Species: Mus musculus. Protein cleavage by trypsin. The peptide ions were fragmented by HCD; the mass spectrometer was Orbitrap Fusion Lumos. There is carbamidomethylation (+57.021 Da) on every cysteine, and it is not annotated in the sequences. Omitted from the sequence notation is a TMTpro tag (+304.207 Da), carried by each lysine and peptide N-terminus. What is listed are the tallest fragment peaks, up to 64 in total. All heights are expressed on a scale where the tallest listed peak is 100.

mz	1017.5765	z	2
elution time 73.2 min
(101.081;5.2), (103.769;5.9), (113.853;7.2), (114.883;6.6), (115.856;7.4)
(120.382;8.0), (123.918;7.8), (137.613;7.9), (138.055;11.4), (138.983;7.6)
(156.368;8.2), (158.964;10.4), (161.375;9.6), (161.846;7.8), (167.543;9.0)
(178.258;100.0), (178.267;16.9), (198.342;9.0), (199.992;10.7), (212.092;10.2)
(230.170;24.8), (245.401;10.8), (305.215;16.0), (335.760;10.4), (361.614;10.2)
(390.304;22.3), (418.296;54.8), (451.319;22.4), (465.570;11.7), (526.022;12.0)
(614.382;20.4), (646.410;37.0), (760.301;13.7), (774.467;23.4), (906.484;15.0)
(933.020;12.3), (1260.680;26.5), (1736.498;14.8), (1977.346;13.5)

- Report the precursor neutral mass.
  2033.138 Da, obtained as 2 × (m/z − 1.00728).

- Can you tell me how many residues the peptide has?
  12 residues.

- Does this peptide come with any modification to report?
  No, none.

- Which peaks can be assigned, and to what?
  451.319	y1
614.382	y2
906.484	y4
1260.680	y8
418.296	b1
646.410	b3
774.467	b4
390.304	a1
305.215	whole tag

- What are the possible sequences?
  LLDQPSGLYEYK [99%]

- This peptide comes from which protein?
  Phosphatidylcholine transfer protein (Pctp, P53808), residues 44 to 55.

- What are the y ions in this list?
  y1, y2, y4 and y8.

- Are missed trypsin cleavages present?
  Zero missed sites.

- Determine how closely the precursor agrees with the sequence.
  Theoretical m/z 1017.5738; mass error +2.7 ppm.